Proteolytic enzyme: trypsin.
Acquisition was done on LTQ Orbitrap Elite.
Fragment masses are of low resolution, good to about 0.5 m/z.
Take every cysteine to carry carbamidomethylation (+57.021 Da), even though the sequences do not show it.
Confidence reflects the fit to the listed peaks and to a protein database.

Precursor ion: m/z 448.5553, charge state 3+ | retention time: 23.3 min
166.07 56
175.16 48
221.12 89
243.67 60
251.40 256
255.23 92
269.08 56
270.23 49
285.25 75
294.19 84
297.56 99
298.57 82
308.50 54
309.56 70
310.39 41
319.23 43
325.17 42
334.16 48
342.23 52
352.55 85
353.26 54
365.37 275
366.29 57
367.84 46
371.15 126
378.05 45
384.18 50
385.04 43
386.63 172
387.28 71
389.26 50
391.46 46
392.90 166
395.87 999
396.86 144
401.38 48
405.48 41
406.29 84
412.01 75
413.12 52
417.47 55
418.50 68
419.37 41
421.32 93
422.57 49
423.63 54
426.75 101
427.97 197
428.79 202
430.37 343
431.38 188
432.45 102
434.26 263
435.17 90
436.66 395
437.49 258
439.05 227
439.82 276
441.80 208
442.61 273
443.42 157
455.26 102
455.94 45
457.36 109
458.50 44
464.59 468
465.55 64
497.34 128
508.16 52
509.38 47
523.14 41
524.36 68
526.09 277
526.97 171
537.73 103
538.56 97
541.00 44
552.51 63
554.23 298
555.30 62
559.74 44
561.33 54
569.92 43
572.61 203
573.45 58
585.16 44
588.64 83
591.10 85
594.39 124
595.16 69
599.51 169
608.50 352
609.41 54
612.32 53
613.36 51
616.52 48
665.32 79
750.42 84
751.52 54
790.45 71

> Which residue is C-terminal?
Lysine [K].

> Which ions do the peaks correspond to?
294.19 → y2 +FK
457.36 → y3 +Y
594.39 → y4 +H
790.45 → y6 +PV
395.87 → y6 2+
464.59 → y7 2+ +H
537.73 → y8 2+ +F
588.64 → y9 2+ +T
554.23 → b5
750.42 → b7 +PV
599.51 → b10 2+ +HYF
442.61 → precursor-H2O 3+
458.50 → y3 isotope
555.30 → b5 isotope

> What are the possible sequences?
(pyro)-QGTFHPVHYFK
Conf.: 99%

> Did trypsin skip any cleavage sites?
It has none.

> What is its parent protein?
Uncharacterized protein (25N14.60, Q586L4), residues 398 to 408.

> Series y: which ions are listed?
y2, y3, y4, y6, y7, y8 and y9.